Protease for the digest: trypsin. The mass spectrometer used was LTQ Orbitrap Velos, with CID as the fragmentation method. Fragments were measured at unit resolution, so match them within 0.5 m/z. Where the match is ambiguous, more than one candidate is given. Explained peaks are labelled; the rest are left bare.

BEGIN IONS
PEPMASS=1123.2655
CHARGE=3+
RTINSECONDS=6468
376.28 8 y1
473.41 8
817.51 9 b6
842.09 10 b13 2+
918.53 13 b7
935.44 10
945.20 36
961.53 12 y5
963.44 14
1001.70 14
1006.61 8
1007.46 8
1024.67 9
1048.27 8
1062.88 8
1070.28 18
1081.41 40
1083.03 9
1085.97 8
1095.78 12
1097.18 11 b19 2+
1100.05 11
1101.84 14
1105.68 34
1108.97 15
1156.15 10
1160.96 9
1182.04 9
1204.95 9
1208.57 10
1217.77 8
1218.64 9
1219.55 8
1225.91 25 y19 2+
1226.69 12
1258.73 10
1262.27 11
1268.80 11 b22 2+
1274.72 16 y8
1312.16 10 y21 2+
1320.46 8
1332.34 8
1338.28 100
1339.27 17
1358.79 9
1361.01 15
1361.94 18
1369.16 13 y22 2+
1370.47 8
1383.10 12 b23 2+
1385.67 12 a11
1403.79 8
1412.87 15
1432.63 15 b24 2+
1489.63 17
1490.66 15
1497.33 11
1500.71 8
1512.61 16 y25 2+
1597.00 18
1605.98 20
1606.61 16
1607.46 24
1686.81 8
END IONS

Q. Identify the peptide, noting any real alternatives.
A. (+229.16)-DSLSNATPC(+125.05)AVLRPSGAVVTLEC(+125.05)VEK(+229.16) - almost certain

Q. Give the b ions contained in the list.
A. b6, b7, b13, b19, b22, b23 and b24.

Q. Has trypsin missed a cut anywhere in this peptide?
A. It has none.